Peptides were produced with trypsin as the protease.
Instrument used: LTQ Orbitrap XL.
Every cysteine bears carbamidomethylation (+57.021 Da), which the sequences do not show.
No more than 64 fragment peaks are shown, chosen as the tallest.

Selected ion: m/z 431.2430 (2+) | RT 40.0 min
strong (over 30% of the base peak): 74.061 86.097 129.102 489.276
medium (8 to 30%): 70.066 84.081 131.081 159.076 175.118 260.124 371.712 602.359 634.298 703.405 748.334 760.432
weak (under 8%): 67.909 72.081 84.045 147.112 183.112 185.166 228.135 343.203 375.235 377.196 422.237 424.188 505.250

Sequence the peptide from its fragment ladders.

Precursor at m/z 431.2430 and 2+, hence neutral mass 860.471 Da.

In the y series, reading runs from the C-terminus and begins at water plus a proton (19.018):
y1 175.118: +156.100 = R
y3 375.235: +200.117 = possibly L/I + S, or T + V
y4 489.276: +114.041 = N
y5 602.359: +113.083 = L/I
y6 703.405: +101.046 = T
y7 760.432: +57.027 = G
MH+ minus the last y ion: 101.05 = T

In the b series, reading runs from the N-terminus and begins at a proton (1.007):
b2 159.076: +158.069 = possibly A + S, or G + T
b3 260.124: +101.048 = T

Combined: TGTLN[200.117]R. These steps give only the mass of each gap. L is written for L/I.

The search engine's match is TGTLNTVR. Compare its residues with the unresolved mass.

TV accounts for the 200.117 gap (calc. 200.116).
Peptide mass: 860.472 Da (calculated).

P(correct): 0.99
Matched peaks: 175.118 is y1 | 375.235 is y3 | 489.276 is y4 | 602.359 is y5 | 703.405 is y6 | 760.432 is y7 | 159.076 is b2 | 260.124 is b3 | 343.203 is y6-H2O++ | 371.712 is y7-H2O++ | 74.061 is a1 | 131.081 is a2 | 422.237 is precursor-H2O++ | 228.135 is internal LN | 72.081 is V immonium | 86.097 is L/I immonium